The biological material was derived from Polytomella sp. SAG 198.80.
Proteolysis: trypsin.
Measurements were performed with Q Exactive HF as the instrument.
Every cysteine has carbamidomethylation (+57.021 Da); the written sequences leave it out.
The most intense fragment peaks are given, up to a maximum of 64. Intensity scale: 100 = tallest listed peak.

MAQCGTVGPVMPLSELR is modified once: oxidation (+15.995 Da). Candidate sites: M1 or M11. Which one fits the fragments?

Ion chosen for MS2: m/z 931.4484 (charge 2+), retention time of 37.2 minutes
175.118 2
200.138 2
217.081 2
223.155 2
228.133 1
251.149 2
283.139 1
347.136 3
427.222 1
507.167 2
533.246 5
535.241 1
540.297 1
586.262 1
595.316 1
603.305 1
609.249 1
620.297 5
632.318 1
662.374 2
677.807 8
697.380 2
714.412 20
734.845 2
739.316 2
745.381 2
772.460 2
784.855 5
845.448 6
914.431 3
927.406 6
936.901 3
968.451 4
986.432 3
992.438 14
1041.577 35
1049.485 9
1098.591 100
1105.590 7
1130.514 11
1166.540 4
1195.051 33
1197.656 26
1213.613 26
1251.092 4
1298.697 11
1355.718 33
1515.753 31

Site: M1. Peptide: M(+15.99)AQCGTVGPVMPLSELR. Putting the modification on M1 matches y9 at 1041.577, y10 at 1098.591 and y13 at 1355.718; putting it on M11 does not.

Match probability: 99%
Labelled peaks:
1098.591 → y10
1041.577 → y9
1355.718 → y13
1515.753 → y14
1197.656 → y11
714.412 → y6
1298.697 → y12
845.448 → y7
347.136 → b3
217.081 → int SE
507.167 → b4
697.380 → y6-NH3
175.118 → y1
540.297 → int PLSEL
283.139 → b3-CH4SO